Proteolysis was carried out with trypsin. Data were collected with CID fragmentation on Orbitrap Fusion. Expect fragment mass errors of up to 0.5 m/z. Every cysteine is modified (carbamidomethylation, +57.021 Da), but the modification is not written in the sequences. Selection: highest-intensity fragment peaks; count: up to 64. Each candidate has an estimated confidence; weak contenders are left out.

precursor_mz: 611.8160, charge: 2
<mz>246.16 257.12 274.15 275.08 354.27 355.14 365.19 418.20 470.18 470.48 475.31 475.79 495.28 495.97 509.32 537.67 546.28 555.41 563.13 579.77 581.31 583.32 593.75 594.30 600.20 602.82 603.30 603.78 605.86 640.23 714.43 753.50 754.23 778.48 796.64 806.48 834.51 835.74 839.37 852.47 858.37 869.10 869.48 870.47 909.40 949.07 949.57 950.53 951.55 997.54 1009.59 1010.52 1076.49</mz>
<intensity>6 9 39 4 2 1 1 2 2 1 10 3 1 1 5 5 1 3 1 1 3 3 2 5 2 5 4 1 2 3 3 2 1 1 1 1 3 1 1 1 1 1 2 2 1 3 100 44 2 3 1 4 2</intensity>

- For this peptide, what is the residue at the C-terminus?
  K, that is, lysine.

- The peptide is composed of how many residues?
  11 residues.

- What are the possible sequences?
  * LCPVLMGSAFK (high)

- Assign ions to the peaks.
  m/z 246.16: a2
m/z 257.12: b2-NH3
m/z 274.15: b2
m/z 475.31: y9^2+
m/z 509.32: y5
m/z 583.32: b5
m/z 602.82: p-H2O^2+
m/z 640.23: y6
m/z 714.43: b6
m/z 834.51: y8-H2O
m/z 949.57: y9
m/z 950.53: y9 isotope
m/z 1076.49: b10